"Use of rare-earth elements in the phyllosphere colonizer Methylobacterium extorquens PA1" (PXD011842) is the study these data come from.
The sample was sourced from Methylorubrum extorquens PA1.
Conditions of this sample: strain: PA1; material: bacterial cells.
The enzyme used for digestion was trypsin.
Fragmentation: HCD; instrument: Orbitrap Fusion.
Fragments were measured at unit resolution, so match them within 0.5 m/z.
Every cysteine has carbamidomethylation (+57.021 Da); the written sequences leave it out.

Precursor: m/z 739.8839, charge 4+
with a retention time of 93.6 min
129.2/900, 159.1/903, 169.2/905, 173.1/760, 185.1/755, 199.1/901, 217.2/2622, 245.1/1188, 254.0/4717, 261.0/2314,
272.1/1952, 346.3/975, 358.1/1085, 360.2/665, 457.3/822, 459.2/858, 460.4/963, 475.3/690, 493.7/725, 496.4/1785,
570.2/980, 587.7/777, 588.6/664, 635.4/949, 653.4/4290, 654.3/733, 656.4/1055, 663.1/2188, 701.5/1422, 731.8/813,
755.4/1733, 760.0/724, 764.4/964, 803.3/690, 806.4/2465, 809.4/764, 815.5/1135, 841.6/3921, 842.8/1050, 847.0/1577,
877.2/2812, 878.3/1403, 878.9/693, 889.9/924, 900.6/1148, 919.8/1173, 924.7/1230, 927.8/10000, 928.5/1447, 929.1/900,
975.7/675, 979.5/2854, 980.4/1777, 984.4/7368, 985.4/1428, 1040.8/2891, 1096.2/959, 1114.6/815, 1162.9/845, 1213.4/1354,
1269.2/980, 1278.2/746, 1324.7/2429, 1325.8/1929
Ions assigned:
m/z 496.4: y4
m/z 493.7: y8++
m/z 1114.6: y10
m/z 1324.7: y12
m/z 663.1: y12++
m/z 755.4: y14++
m/z 806.4: y15++
m/z 841.6: y16++
m/z 927.8: y18++
m/z 984.4: y19++
m/z 656.4: y19+++
m/z 1040.8: y20++
m/z 1162.9: y22++
m/z 1213.4: y23++
m/z 809.4: y23+++
m/z 159.1: b2
m/z 272.1: b3
m/z 1096.2: y21-H2O++
m/z 254.0: b3-H2O
m/z 877.2: b8 or y17++
m/z 1325.8: y12 iso1
Candidate peptides:
- ASLMETDELLTAATGKPLGADDFLAHLR | confident
Calculated mass: 2955.5012 Da
Error: +1.8 ppm
Matched intensity: 51%
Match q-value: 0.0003
Observed mass: 2955.506 Da